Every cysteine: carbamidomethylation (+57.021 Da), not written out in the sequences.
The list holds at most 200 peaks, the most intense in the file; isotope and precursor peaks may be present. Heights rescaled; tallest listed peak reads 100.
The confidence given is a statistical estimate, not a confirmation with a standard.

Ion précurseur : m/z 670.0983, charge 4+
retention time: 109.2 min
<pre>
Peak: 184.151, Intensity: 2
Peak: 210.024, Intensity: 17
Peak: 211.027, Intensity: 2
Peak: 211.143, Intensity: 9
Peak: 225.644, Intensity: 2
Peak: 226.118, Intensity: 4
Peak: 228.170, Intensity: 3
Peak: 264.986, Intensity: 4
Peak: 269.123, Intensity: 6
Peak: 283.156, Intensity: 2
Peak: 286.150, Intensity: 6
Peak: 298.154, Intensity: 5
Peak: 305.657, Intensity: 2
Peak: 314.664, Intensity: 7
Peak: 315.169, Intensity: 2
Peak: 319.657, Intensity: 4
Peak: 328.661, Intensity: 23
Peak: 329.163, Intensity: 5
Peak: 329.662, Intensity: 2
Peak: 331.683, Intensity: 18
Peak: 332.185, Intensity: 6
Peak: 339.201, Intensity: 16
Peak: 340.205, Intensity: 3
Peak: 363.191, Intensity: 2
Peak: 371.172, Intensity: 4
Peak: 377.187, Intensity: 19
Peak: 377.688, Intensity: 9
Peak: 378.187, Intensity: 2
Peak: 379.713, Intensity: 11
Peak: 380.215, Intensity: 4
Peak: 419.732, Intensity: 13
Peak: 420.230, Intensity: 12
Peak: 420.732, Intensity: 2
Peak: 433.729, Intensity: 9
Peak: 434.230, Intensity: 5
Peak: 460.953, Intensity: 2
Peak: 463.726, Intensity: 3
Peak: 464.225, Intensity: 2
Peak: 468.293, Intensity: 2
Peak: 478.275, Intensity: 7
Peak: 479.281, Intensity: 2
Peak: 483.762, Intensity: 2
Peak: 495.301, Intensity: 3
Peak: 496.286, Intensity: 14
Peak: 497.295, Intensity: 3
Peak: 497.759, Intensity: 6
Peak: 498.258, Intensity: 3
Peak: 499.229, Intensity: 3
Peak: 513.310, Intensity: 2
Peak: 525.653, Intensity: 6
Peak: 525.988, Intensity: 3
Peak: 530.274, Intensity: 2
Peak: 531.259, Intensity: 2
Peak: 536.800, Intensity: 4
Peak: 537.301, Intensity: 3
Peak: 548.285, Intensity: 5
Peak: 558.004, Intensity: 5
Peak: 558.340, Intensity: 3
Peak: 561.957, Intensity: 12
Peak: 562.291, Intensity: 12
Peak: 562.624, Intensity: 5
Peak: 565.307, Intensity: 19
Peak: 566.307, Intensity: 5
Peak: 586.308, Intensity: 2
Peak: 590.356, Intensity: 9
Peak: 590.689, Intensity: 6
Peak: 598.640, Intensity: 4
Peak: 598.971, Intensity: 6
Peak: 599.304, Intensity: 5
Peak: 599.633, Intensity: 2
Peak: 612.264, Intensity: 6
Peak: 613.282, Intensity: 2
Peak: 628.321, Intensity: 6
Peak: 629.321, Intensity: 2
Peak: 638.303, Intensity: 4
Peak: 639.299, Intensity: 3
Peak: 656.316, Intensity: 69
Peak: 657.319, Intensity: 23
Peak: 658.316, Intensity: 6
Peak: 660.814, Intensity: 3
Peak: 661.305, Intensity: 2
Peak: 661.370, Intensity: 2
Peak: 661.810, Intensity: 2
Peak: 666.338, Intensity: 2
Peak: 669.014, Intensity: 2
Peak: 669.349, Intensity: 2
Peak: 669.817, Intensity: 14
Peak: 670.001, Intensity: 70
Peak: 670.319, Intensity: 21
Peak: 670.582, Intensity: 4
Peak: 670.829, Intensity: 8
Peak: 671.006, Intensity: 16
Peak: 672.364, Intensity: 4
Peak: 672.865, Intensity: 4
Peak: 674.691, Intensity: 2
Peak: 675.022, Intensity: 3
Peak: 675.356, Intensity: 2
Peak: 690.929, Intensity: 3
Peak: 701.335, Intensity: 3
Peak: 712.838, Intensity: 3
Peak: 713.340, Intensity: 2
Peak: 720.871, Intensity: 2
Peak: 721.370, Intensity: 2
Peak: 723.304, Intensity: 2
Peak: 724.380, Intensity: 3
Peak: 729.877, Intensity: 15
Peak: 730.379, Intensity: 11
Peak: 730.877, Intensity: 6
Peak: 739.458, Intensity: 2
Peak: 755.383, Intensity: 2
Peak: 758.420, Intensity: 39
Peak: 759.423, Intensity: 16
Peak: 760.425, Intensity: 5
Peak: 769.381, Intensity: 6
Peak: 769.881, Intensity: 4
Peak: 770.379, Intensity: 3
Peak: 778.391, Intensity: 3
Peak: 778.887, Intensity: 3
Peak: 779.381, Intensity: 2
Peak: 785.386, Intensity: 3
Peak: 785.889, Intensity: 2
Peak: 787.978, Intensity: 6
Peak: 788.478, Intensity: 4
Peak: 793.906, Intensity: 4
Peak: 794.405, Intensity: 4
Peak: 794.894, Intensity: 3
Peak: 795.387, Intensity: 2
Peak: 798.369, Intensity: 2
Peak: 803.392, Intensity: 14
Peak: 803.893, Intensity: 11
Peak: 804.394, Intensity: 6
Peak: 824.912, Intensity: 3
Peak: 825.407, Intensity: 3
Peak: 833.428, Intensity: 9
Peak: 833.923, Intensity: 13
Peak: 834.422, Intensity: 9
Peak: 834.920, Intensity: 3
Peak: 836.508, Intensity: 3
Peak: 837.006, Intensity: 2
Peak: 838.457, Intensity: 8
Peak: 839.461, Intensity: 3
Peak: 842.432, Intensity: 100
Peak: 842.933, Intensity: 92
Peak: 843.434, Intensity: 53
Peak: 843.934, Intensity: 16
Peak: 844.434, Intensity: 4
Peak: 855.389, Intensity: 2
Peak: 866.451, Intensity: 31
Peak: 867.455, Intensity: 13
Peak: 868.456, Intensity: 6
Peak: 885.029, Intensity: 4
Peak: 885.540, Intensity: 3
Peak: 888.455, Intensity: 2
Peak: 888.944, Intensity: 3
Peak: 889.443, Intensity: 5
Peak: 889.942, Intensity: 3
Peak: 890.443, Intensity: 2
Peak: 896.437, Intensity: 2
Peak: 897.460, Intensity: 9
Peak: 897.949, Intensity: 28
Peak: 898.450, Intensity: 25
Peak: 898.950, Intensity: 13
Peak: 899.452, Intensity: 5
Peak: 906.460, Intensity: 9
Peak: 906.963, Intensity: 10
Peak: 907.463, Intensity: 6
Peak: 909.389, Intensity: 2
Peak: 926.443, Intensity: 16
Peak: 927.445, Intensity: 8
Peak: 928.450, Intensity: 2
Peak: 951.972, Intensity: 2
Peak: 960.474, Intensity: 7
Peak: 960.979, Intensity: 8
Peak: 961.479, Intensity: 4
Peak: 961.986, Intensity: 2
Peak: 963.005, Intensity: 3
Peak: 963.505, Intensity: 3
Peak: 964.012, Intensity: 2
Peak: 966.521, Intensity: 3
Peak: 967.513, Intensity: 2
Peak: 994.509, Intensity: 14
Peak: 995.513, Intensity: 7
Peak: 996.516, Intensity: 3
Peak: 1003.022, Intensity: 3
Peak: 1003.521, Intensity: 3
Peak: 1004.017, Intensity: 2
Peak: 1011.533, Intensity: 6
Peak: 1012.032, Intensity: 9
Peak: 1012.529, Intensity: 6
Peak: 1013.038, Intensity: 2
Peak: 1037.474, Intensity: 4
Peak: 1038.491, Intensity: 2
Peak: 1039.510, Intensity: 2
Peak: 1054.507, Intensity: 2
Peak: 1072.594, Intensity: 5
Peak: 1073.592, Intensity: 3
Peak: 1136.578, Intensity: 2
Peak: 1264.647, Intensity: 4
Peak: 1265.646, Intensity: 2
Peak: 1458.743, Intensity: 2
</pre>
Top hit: ERPLCPLQPQN(deam)RDWKPLQCLK (0.85)
Elemental formula: C117H189N35O33S2 | Calculated monoisotopic mass: 2676.3628 Da | Precursor mass error: +0.5 ppm | Neutral mass: 2676.364 Da
Interpreted peaks: 211.143 = PL internal | 226.118 = QP internal | 269.123 = b2-NH3 | 286.150 = b2 | 319.657 = b5-H2O++ | 328.661 = b5++ | 329.163 = b5++ M+1 | 329.662 = b5++ M+2 | 339.201 = PLQ internal | 340.205 = PLQ internal M+1 | 371.172 = PLC internal | 377.187 = b6++ | 377.688 = b6++ M+1 | 378.187 = b6++ M+2 | 379.713 = y6++ | 380.215 = y6++ M+1 | 433.729 = b7++ | 434.230 = b7++ M+1 | 468.293 = a4 | 478.275 = b4-H2O | 479.281 = b4-H2O M+1 | 496.286 = b4 | 497.759 = b8++ | 498.258 = b8++ M+1 | 499.229 = CPLQ internal | 530.274 = y4-H2O | 531.259 = y4-NH3 | 536.800 = y8++ | 537.301 = y8++ M+1 | 548.285 = y4 | 561.957 = y13+++ | 562.291 = y13+++ M+1 | 562.624 = y13+++ M+2 | 586.308 = RDWK internal | 628.321 = a5 | 629.321 = a5 M+1 | 638.303 = b5-H2O | 656.316 = b5 | 657.319 = b5 M+1 | 658.316 = b5 M+2 | 661.370 = y5 | 672.364 = y10++ | 672.865 = y10++ M+1 | 674.691 = y16+++ | 675.022 = y16+++ M+1 | 675.356 = y16+++ M+2 | 720.871 = y11-H2O++ | 721.370 = y11-H2O++ M+1 | 729.877 = y11++ | 730.379 = y11++ M+1 | 730.877 = y11++ M+2 | 758.420 = y6 | 759.423 = y6 M+1 | 760.425 = y6 M+2 | 785.386 = y12-NH3++ | 785.889 = y12-NH3++ M+1 | 793.906 = y12++ | 794.405 = y12++ M+1 | 803.392 = b13++ | 803.893 = b13++ M+1 | 804.394 = b13++ M+2 | 833.428 = y13-H2O++ | 833.923 = y13-NH3++ | 834.422 = y13-NH3++ M+1 | 834.920 = y13-NH3++ M+2 | 838.457 = a7 | 839.461 = a7 M+1 | 842.432 = y13++ | 842.933 = y13++ M+1 | 843.434 = y13++ M+2 | 843.934 = y13++ M+3 | 866.451 = b7 | 867.455 = b7 M+1 | 868.456 = b7 M+2 | 896.437 = b14++ | 897.460 = y14-H2O++ | 897.949 = y14-NH3++ | 898.450 = y14-NH3++ M+1 | 898.950 = y14-NH3++ M+2 | 899.452 = y14-NH3++ M+3 | 906.460 = y14++ | 906.963 = y14++ M+1 | 907.463 = y14++ M+2 | 951.972 = b15-NH3++ | 960.474 = b15++ | 960.979 = b15++ M+1 | 961.479 = b15++ M+2 | 961.986 = b15++ M+3 | 963.005 = y15++ | 963.505 = y15++ M+1 | 964.012 = y15++ M+2 | 966.521 = a8 | 994.509 = b8 | 995.513 = b8 M+1 | 996.516 = b8 M+2 | 1003.022 = y16-NH3++ | 1003.521 = y16-NH3++ M+1 | 1004.017 = y16-NH3++ M+2 | 1011.533 = y16++ | 1012.032 = y16++ M+1 | 1012.529 = y16++ M+2 | 1013.038 = y16++ M+3 | 1072.594 = y8 | 1073.592 = y8 M+1 | 1458.743 = y11

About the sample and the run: Species in the dataset: Homo sapiens and Mus musculus. Peptides were produced with trypsin as the protease. Data acquired on Q Exactive.